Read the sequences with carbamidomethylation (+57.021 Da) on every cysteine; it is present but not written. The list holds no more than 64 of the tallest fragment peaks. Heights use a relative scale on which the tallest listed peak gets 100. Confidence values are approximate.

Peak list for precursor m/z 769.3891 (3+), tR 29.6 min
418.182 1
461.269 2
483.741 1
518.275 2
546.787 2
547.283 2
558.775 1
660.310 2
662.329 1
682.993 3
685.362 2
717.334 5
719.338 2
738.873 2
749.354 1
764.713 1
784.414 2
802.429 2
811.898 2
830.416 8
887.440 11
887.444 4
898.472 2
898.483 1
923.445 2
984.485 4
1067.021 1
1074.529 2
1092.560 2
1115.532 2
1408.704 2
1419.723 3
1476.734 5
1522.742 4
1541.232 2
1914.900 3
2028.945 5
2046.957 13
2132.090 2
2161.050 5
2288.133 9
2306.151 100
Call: RCELTGIGPMVGHNVSHSNIK (almost certain, 99%)
Elemental formula: C96H160N32O30S2
Calculated monoisotopic mass: 2305.1420 Da
Bond coverage: 13 of 20
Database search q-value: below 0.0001
Measured neutral mass: 2305.145 Da
Fragment matches: 418.182 = a3, 461.269 = y4, 483.741 = b9-H2O++, 518.275 = y9++, 546.787 = y10++, 660.310 = b5, 685.362 = y6, 717.334 = b6, 738.873 = y14++, 802.429 = a7, 830.416 = b7, 887.440 = b8, 898.472 = y8, 923.445 = b17++, 984.485 = b9, 1067.021 = y20-NH3++, 1074.529 = y10-H2O, 1092.560 = y10, 1115.532 = b10, 1408.704 = b13, 1419.723 = y13, 1476.734 = y14, 1522.742 = b14, 1914.900 = b18-H2O, 2028.945 = b19-H2O, 2046.957 = b19, 2306.151 = p

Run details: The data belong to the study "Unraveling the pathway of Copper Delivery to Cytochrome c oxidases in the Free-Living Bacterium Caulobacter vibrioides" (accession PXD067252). Sample source (organism): Caulobacter vibrioides NA1000. Conditions of this sample: strain: NA1000; material: whole cells. Peptides were produced with trypsin as the protease. Acquisition was done on timsTOF Pro.